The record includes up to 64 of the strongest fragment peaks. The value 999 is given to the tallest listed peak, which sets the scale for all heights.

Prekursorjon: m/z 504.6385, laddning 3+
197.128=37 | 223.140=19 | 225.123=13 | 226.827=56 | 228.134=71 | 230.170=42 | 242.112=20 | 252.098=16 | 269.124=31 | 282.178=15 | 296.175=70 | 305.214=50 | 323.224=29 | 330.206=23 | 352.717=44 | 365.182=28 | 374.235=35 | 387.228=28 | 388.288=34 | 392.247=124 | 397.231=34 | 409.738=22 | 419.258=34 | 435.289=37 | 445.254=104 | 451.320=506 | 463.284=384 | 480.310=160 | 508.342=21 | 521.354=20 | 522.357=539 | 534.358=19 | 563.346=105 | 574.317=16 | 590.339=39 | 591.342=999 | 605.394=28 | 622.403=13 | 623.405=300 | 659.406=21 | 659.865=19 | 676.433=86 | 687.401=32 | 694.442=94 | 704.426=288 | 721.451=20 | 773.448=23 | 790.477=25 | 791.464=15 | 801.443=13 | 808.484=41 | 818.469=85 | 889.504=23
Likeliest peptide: [+304.2071]-SAQLNATAK[+304.2071], high, 99%
Modified residues: a TMTpro tag on the N-terminus and a TMTpro tag on K9 | Molecular formula: C53[13C]14H116N14[15N]4O20 | Share of listed intensity explained: 78% | Bond coverage: 8 of 8 | Measured neutral mass: 1510.894 Da
Peak identities: internal LN at 228.134, whole tag at 305.214, b1 at 392.247, a2 at 435.289, y1 at 451.320, b2 at 463.284, y2 at 522.357, a3 at 563.346, b3-NH3 at 574.317, b3 at 591.342, y3-H2O at 605.394, y3 at 623.405, y4-H2O at 676.433, b4-NH3 at 687.401, y4 at 694.442, b4 at 704.426, y5-H2O at 790.477, y5-NH3 at 791.464, b5-NH3 at 801.443, y5 at 808.484, b5 at 818.469, b6 at 889.504

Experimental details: The protease here was trypsin. The instrument in this experiment was Orbitrap Fusion Lumos.